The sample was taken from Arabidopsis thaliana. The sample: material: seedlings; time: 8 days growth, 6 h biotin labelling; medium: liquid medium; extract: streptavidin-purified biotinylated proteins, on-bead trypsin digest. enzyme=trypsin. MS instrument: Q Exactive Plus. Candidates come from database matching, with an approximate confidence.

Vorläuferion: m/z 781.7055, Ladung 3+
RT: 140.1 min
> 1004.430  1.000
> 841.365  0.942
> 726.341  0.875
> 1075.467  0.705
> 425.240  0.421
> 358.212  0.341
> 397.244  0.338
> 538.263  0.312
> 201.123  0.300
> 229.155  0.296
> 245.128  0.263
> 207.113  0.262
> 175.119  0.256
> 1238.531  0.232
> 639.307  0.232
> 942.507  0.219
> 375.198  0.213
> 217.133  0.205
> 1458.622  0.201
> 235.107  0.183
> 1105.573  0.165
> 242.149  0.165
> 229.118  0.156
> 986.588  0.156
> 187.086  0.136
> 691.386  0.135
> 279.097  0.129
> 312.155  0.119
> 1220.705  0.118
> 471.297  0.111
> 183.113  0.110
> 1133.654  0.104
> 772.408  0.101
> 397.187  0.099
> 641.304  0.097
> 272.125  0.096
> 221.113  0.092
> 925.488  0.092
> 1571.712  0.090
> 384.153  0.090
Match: EVWPFLLGYYAYDSTYAER, probability 99%
Molecular formula: C113H151N23O32; Precursor error: +2.2 ppm; Explained intensity: 78%
Fragment matches:
- 175.119: y1
- 375.198: y3
- 538.263: y4
- 639.307: y5
- 726.341: y6
- 841.365: y7
- 1004.430: y8
- 1075.467: y9
- 1238.531: y10
- 1458.622: y12
- 1571.712: y13
- 229.118: b2
- 772.408: b6
- 942.507: b8
- 1105.573: b9
- 397.187: b3-H2O
- 641.304: b5-H2O
- 201.123: a2
- 207.113: int YA-CO
- 217.133: int PF-CO
- 235.107: int YA
- 245.128: int PF
- 279.097: int YD
- 358.212: int PFL
- 384.153: int GYY
- 471.297: int PFLL
- 691.386: int PFLLGY